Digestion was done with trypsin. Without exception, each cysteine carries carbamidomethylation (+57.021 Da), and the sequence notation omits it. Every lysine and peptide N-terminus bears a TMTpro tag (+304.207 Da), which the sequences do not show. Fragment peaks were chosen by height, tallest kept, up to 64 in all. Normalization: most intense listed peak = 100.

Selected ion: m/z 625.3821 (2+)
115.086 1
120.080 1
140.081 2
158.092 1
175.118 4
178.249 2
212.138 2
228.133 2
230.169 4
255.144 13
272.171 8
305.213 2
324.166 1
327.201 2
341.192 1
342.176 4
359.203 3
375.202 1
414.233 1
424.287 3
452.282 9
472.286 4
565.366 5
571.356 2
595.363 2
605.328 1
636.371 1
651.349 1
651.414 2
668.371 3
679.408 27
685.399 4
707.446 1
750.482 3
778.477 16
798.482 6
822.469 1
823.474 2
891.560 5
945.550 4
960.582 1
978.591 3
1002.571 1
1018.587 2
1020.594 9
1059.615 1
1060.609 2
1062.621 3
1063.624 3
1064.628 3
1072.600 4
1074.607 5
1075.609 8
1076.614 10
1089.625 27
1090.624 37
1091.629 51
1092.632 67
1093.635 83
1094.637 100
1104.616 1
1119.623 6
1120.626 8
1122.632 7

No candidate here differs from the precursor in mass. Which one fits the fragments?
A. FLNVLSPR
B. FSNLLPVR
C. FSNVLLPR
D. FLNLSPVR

A, FLNVLSPR. b and y ions matched in the spectrum: 13 for A, 3 for B, 5 for C and 7 for D.

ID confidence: 0.99
Ions assigned:
  175.118 y1
  272.171 y2
  359.203 y3
  472.286 y4
  571.356 y5
  685.399 y6
  798.482 y7
  452.282 b1
  565.366 b2
  679.408 b3
  778.477 b4
  891.560 b5
  978.591 b6
  158.092 y1-NH3
  255.144 y2-NH3
  341.192 y3-H2O
  342.176 y3-NH3
  228.133 y4-NH3^2
  668.371 y6-NH3
  960.582 b6-H2O
  424.287 a1
  651.414 a3
  750.482 a4
  327.201 int. LNV
  414.233 int. NVLS
  120.080 immonium F
  305.213 whole tag